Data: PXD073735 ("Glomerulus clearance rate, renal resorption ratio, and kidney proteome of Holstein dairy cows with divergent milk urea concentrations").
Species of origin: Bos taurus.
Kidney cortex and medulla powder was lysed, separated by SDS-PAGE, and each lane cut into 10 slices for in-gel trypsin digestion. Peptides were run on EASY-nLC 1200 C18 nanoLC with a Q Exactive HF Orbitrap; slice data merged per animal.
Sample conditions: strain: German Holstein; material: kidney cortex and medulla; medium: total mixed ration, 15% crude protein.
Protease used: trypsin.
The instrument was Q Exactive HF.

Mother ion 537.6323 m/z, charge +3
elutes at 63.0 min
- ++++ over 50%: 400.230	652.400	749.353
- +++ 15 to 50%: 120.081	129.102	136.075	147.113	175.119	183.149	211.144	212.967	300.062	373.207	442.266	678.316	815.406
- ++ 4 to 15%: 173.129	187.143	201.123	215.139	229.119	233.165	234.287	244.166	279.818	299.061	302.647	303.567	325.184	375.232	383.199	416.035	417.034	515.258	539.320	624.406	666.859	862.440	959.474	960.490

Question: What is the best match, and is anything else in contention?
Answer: {"KVDVPLPIAYDPQR": 0.99}

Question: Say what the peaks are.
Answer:
136.08 immonium Y
175.12 y1
211.14 b2-NH3
325.18 b3-H2O
375.23 b7(2+)
383.20 y3-NH3
400.23 y3
442.27 b4
515.26 y4
539.32 b5
624.41 a6
652.40 b6
678.32 y5
749.35 y6
862.44 y7

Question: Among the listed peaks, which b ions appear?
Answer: b4, b5, b6 and b7.

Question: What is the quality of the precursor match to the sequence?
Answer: Compared with the calculated m/z (537.6349), the error amounts to -4.8 ppm.